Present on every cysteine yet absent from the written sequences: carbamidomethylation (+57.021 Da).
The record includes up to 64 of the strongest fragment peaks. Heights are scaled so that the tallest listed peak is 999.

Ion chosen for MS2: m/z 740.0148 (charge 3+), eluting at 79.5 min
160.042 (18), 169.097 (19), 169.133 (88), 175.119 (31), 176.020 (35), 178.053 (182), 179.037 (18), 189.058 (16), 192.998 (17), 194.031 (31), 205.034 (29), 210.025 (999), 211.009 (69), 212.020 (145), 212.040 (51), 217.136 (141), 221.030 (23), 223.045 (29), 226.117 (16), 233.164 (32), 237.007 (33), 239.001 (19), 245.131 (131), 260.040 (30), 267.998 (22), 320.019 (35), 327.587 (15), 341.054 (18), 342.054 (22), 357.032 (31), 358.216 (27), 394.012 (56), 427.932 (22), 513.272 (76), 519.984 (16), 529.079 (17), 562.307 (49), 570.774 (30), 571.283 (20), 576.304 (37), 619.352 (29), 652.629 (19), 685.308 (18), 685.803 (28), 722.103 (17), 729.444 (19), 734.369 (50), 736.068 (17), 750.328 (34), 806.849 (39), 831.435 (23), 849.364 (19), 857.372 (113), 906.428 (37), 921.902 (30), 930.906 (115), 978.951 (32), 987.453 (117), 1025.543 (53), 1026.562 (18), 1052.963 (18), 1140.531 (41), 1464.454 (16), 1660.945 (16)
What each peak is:
175.119,y1
619.352,y6
734.369,y7
906.428,y9
1140.531,y11
570.774,y11²⁺
806.849,y15²⁺
857.372,y16²⁺
930.906,y17²⁺
987.453,y18²⁺
1052.963,y19²⁺
245.131,b2
358.216,b3
685.308,b12²⁺
978.951,b18²⁺
921.902,y17-H2O²⁺
217.136,a2
Candidate: IMLFTNEDNPHGN[Deamidated]DSAKASR
Reliability: strong
PTMs: deamidation on N13
Calculated monoisotopic mass: 2217.0120 Da
Explained intensity: 28%
Backbone bonds with an ion: 12 of 19
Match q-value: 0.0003
Protein: X-ray repair cross-complementing protein 6 (XRCC6, P12956)
Residues: 166-185
Taxon: Homo sapiens
Order not shown by the fragments: N6-N9, P10-H11, S15-A18

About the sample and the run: The study's record names Homo sapiens and Mus musculus. Proteolytic enzyme: trypsin. MS instrument: Q Exactive.